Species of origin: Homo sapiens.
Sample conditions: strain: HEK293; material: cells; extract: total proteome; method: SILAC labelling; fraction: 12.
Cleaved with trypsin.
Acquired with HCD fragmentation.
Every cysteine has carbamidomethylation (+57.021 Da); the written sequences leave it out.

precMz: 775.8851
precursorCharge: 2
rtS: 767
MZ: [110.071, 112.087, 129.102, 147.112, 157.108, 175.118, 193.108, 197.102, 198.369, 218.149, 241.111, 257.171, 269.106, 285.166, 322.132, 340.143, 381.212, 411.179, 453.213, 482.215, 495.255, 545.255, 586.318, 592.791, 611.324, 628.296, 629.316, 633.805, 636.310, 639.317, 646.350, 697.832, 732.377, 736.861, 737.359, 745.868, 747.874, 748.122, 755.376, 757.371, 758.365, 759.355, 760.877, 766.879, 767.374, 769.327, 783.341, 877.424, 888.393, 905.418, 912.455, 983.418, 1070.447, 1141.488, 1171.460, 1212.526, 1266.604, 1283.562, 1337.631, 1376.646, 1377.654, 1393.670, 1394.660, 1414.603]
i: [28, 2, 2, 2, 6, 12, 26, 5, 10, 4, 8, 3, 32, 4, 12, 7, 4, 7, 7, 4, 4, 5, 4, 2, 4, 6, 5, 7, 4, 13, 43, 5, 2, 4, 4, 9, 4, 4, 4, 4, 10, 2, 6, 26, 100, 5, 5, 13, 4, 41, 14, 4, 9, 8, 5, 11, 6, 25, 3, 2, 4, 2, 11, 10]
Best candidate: RGAPGAEHEPSLSSR, high
Theoretical neutral mass: 1549.7597 Da | Precursor mass error: -2.6 ppm | Cleavages seen: 7 of 14 | Protein's organism: Homo sapiens | Observed mass: 1549.756 Da | Stretches of unproven order: P4-E7, H8-E9, P10-S11, L12-S14
Interpreted peaks:
imm(H): 110.071
imm(R-NH3): 112.087
y(1)-H2O: 157.108
y(1): 175.118
b(2)-NH3: 197.102
a(3): 257.171
b(3): 285.166
b(9)++: 453.213
b(11)++: 545.255
b(12)-H2O++: 592.791
a(7): 611.324
y(6)-NH3: 629.316
y(12)++: 633.805
b(13)-H2O++: 636.310
b(7): 639.317
y(6): 646.350
y(14)++: 697.832
b(8)-H2O: 758.365
b(8)-NH3: 759.355
parent-H2O++: 766.879
parent-NH3++: 767.374
a(9): 877.424
b(9)-NH3: 888.393
b(9): 905.418
y(8): 912.455
y(12): 1266.604
y(13): 1337.631
b(14): 1376.646
y(14): 1394.660
Probably mixed in: HMAAASAECQNYAK, charge 2, m/z 776.33; its peaks: y(1) 147.112, y(2) 218.149, b(2) 269.106, b(3) 340.143, y(3) 381.212, b(4) 411.179, b(5) 482.215, y(4) 495.255, b(8) 769.327, y(6) 783.341, y(8) 983.418, y(9) 1070.447, y(10) 1141.488, b(11) 1171.460, y(11) 1212.526, y(12) 1283.562, y(13) 1414.603